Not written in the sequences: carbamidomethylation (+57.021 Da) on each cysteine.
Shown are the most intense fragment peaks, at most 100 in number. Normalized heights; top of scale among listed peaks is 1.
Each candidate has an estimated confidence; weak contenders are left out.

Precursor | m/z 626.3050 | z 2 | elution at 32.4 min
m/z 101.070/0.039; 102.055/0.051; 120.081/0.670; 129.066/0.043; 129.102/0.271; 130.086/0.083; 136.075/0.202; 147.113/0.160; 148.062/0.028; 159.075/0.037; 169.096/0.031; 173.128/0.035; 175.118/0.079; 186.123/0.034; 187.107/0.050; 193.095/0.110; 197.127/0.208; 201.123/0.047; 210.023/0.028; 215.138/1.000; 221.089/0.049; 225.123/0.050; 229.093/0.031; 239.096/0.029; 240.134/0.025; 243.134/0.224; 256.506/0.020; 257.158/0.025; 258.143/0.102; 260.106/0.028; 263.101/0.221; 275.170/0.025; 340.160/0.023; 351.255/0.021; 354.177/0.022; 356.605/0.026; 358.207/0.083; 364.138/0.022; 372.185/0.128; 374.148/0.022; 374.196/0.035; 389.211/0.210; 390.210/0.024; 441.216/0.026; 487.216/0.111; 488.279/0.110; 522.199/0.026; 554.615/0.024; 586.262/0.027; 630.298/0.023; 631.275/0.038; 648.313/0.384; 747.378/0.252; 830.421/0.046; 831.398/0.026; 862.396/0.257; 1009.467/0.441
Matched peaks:
147.113,y1
275.170,y2
389.211,y3
488.279,y4
648.313,y5
747.378,y6
374.196,y6++
862.396,y7
1009.467,y8
243.134,b2
390.210,b3
129.102,y1-H2O
130.086,y1-NH3
257.158,y2-H2O
258.143,y2-NH3
631.275,y5-NH3
225.123,b2-H2O
372.185,b3-H2O
487.216,b4-H2O
102.055,a1
215.138,a2
260.106,VC internal
263.101,FD internal
374.148,CVN internal
522.199,FDVC internal
101.070,Q immonium
120.081,F immonium
Best candidate: EIFDVCVNQK (0.99)
Modifications: only the fixed ones
Chemical formula: C54H86N14O18S
Intensity explained: 77%
Bonds covered: 8 of 9
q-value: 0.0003
Taxon: Bacillus subtilis

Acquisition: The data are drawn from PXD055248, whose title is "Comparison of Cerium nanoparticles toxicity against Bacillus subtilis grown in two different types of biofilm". Sample organism: Bacillus subtilis. Cleaved with trypsin. The mass spectrometer was Q Exactive.